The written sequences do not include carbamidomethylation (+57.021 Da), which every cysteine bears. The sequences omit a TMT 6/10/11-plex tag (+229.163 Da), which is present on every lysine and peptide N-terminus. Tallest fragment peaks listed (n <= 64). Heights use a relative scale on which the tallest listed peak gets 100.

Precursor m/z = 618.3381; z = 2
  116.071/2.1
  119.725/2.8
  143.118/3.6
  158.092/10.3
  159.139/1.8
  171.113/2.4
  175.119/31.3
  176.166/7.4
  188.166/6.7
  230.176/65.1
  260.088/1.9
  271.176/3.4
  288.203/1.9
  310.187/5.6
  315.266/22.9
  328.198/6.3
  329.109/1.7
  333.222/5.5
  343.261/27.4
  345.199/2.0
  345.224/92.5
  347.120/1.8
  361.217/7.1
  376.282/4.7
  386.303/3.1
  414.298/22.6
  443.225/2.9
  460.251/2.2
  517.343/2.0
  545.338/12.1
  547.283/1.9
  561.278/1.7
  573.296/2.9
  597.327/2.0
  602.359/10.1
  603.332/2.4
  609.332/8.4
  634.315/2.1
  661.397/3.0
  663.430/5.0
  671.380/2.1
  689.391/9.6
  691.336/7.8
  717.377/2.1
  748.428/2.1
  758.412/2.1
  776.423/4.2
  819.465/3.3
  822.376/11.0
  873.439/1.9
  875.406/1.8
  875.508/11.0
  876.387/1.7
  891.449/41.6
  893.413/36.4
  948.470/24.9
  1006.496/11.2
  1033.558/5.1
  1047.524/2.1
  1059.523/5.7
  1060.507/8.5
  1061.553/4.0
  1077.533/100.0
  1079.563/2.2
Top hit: IAMGSSDGLR (high, 99%)
Modified residues: only the fixed ones | Formula: C48[13C]4H91N14[15N]O17S | Calculated mass: 1234.6543 Da | Intensity explained: 61% | Backbone bonds with an ion: 9 of 9 | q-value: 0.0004 | Source protein: ATP synthase subunit beta (atpD, P0ABB6) | Position in protein: 55-64 | Precursor neutral mass: 1234.662 Da | Specificity: one end was not made by the enzyme
Assignments:
mz,ion
143.118,GL-CO internal
158.092,y1-NH3
171.113,GL internal
175.119,y1
260.088,SDG internal
271.176,y2-NH3
288.203,y2
315.266,a1
328.198,y3-NH3
343.261,b1
345.224,y3
347.120,GSSD internal
386.303,a2
414.298,b2
443.225,y4-NH3
460.251,y4
517.343,a3
545.338,b3
547.283,y5
602.359,b4
609.332,p-H2O++
634.315,y6
671.380,b5-H2O
689.391,b5
691.336,y7
748.428,a6
758.412,b6-H2O
776.423,b6
822.376,y8
873.439,b7-H2O
875.406,y9-H2O
876.387,y9-NH3
891.449,b7
893.413,y9
948.470,b8
1033.558,a9
1061.553,b9

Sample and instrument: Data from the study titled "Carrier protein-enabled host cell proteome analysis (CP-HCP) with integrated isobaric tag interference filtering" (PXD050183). Material from Escherichia coli was analysed. Sample conditions: strain: DH5-alpha; material: cell lysate digest; medium: LB broth. Proteins were proteolysed with trypsin. The fragmentation method was HCD, and the measurements were made on Orbitrap Fusion.